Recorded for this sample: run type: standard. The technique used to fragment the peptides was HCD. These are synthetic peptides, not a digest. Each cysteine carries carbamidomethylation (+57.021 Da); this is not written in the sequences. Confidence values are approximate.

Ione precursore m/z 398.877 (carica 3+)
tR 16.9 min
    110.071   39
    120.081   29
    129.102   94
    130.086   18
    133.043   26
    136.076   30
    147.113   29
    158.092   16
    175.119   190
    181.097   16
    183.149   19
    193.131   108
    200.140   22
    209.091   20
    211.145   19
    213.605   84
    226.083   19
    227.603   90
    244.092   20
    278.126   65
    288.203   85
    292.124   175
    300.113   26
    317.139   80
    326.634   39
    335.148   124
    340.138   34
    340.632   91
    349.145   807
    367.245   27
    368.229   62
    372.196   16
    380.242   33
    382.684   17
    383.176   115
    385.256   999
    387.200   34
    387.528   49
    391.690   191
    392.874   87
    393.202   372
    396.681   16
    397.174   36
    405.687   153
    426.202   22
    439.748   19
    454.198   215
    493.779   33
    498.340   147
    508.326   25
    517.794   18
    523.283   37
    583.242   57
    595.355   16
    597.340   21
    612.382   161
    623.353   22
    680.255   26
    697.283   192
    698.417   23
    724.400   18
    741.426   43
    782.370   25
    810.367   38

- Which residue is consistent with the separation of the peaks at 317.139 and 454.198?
  Observed 137.059, residue mass 137.059, matched to histidine (H).

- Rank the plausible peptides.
  CRHENLPLR
Posterior probability: 0.99

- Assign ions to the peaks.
  175.119: y1; 288.203: y2; 385.256: y3; 193.131: y3²⁺; 498.340: y4; 612.382: y5; 741.426: y6; 439.748: y7²⁺; 517.794: y8²⁺; 317.139: b2; 454.198: b3; 227.603: b3²⁺; 583.242: b4; 292.124: b4²⁺; 697.283: b5; 349.145: b5²⁺; 810.367: b6; 405.687: b6²⁺; 158.092: y1-NH3; 367.245: y3-H2O; 368.229: y3-NH3; 595.355: y5-NH3; 724.400: y6-NH3; 300.113: b2-NH3; 680.255: b5-NH3; 340.138: b5-H2O²⁺; 340.632: b5-NH3²⁺; 396.681: b6-H2O²⁺; 397.174: b6-NH3²⁺; 133.043: a1; 426.202: a3; 782.370: a6; 392.874: prec-H2O³⁺; 393.202: prec-NH3³⁺; 183.149: internal-LP-CO; 211.145: internal-LP; 226.083: internal-EN-H2O; 244.092: internal-EN; 110.071: immonium H

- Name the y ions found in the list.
  y1, y2, y3, y4, y5, y6, y7 and y8.

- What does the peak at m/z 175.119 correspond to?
  m/z 175.119 = y1; the last residue (R), charge 1+.

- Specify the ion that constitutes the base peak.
  That peak, m/z 385.256, is y3: the last 3 residues (PLR), charge 1+.

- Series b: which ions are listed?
  b2, b3, b4, b5 and b6.